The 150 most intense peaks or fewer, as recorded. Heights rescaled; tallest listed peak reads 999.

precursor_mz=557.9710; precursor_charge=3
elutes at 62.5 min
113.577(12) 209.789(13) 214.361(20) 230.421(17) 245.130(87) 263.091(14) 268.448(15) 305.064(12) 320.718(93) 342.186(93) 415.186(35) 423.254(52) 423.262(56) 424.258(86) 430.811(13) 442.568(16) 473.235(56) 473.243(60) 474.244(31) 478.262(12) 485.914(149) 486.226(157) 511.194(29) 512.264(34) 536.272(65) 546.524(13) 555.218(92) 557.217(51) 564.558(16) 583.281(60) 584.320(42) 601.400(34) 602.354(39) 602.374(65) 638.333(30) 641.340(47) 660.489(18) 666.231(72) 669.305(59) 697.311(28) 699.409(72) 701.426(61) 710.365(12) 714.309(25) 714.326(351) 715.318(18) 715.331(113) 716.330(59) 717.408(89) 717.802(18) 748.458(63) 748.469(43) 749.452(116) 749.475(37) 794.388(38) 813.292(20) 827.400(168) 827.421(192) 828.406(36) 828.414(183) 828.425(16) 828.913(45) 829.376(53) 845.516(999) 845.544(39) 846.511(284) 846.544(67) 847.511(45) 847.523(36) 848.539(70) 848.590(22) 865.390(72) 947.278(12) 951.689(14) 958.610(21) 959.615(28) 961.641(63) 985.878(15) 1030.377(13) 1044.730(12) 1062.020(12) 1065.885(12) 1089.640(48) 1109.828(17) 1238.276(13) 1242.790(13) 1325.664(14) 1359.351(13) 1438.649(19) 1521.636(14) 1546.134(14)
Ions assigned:
245.130,int. MI
342.186,int. PMI
415.186,b(4)
423.262,y(7)++
473.243,int. PFID
474.244,int. PFID M+1
486.226,b(5)
536.272,b(10)++
583.281,b(6)
601.400,y(5)
697.311,b(7)-NH3
699.409,int. PFIDIL
714.326,b(7)
715.331,b(7) M+1
716.330,b(7) M+2
748.458,y(6)
827.400,b(8)
828.406,b(8) M+1
845.516,y(7)
958.610,y(8)
1089.640,y(9)
Top candidate: KNDGAPMIPFIDILK [very high, 99%]
Formula: C77H126N18O21S; Calculated mass: 1670.9066 Da; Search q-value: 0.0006; Species: Candidatus Lokiarchaeum; Order not fixed by the main ion series: K1-G4, I11-K15

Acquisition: The sample derives from Candidatus Lokiarchaeum ossiferum. Sample conditions: material: formaldehyde-crosslinked cell lysate; treatment: anti-Lokiactin antibody pull-down; extract: immunoprecipitation, on-bead digest. Peptides were produced with trypsin as the protease. Instrument for these spectra: timsTOF HT.